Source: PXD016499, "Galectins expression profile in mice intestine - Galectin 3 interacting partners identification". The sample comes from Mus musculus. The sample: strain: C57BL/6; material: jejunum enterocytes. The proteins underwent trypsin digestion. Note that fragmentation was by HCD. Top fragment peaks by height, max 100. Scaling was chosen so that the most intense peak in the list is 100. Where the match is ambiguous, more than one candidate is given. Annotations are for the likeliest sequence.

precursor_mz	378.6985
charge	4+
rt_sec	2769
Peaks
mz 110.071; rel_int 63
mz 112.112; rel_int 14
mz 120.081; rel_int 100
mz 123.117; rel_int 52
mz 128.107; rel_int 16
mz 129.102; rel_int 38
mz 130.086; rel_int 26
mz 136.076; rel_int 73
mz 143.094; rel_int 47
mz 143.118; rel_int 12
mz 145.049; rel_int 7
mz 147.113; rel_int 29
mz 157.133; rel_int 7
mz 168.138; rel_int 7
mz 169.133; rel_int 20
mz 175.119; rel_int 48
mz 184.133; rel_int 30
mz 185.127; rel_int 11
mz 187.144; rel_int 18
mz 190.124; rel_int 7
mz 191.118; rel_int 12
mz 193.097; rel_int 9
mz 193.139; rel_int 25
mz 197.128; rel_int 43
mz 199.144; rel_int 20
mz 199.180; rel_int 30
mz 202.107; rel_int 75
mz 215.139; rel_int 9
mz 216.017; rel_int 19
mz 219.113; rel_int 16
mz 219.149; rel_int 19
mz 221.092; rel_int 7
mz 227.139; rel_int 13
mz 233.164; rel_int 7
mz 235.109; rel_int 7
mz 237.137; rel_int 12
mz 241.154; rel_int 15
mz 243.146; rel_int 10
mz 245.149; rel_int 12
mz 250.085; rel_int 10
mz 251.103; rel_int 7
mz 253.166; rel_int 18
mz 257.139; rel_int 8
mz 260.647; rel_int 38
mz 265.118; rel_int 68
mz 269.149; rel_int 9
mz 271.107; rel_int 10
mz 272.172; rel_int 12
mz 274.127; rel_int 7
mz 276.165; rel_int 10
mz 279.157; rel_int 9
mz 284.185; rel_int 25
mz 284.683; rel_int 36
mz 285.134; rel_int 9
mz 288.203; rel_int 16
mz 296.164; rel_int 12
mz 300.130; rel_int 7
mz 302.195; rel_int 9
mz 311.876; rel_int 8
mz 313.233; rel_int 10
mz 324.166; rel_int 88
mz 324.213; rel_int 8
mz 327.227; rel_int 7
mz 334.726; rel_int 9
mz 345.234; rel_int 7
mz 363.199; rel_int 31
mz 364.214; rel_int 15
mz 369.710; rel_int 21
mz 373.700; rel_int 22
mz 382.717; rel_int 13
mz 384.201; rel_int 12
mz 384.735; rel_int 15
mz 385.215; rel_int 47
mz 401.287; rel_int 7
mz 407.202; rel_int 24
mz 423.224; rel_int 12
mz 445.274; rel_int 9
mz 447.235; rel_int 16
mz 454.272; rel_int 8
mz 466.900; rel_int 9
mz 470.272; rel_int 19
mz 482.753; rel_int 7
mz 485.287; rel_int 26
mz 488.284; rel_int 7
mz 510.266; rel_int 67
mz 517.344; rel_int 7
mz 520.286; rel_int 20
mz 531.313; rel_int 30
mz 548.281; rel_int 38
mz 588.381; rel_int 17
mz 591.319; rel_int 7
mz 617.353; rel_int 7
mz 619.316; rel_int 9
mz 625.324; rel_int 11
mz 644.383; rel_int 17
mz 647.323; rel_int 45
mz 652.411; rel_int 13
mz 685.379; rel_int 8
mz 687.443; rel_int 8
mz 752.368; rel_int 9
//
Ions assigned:
m/z 175.119: y1
m/z 363.199: y3
m/z 510.266: y4
m/z 647.323: y5
m/z 324.166: y5++
m/z 373.700: y6++
m/z 447.235: y7++
m/z 482.753: y8++
m/z 466.900: y11+++
m/z 385.215: b3
m/z 548.281: b4
m/z 619.316: b5
m/z 253.166: b2-NH3
m/z 520.286: a4
m/z 384.201: int(FVH)
m/z 110.071: H immonium
m/z 120.081: F immonium
m/z 136.076: Y immonium
Candidates:
1. IRDYAFVHFTSR	firm, 99%
Calculated mass: 1510.7681 Da
Precursor mass error: -2.1 ppm
Intensity explained: 34%
From protein: RNA-binding protein 47 (Rbm47, Q91WT8)
Observed mass: 1510.765 Da
Order not fixed by the main ion series: R2-D3, T10-S11